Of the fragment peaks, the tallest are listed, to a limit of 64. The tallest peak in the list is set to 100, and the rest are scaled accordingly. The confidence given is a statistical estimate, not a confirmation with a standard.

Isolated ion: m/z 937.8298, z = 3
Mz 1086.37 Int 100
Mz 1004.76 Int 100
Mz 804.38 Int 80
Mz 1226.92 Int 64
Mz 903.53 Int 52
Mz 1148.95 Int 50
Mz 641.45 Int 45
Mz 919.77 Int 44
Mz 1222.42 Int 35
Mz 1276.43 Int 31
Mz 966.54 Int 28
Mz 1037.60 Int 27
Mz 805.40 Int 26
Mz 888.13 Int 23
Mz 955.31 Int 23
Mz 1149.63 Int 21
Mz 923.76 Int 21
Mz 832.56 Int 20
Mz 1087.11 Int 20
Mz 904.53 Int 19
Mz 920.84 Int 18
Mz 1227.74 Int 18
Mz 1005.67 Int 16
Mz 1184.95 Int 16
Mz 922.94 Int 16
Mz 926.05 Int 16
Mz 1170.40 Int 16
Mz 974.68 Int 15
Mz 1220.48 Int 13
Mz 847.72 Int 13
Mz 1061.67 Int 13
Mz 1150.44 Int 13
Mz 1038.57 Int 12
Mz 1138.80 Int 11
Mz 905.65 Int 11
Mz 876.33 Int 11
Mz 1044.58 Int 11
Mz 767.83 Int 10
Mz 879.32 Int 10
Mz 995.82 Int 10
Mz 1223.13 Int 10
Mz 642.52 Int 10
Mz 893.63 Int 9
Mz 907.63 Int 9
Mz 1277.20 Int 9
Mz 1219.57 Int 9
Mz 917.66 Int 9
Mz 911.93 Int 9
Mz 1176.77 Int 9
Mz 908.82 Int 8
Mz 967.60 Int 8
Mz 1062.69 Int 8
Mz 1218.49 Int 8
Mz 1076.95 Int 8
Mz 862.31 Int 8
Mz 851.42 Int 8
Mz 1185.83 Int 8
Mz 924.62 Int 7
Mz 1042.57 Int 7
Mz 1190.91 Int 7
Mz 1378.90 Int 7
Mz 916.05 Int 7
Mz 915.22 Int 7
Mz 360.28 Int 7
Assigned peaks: b(20)^2 at 1086.37; b(19)^2 at 1004.76; y(7) at 804.38; b(23)^2 at 1226.92; y(8) at 903.53; y(6) at 641.45; b(17)^2 at 919.77; b(24)^2 at 1276.43; b(9) at 966.54; b(10) at 1037.60; y(7) isotope at 805.40; y(16)^2 at 888.13; b(18)^2 at 955.31; y(17)^2 at 923.76; y(8) isotope at 904.53; b(22)^2 at 1170.40; y(9) at 974.68; y(10) at 1061.67; b(10) isotope at 1038.57; b(16)^2 at 876.33; y(10)-NH3 at 1044.58; b(14)^2 at 767.83; y(6) isotope at 642.52; y(11) at 1176.77; b(9) isotope at 967.60; y(10) isotope at 1062.69; b(20)-H2O^2 at 1076.95; y(13) at 1378.90; y(3) at 360.28
Candidates:
1) DPAQRVEAVAPWLTTDSAVYPAIVNK (99%)
Molecular formula: C127H199N33O39; Calculated mass: 2810.4603 Da; Precursor error: +2.6 ppm; Intensity explained: 64%; Backbone bonds with an ion: 13 of 25; Source protein: UPF0182 protein Rv3193c (Rv3193c, P9WFL3); Organism: Mycobacterium tuberculosis; Precursor neutral mass: 2810.468 Da

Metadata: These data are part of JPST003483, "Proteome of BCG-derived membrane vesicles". The material is from Mycobacterium tuberculosis variant bovis BCG. Experimental condition: strain: BCG; material: membrane vesicles; extract: SDS-PAGE in-gel tryptic digest. The proteins were cleaved with trypsin. The mass spectrometer used for acquisition was LTQ Orbitrap Velos Pro. The fragment scans are low resolution (about ±0.5 m/z).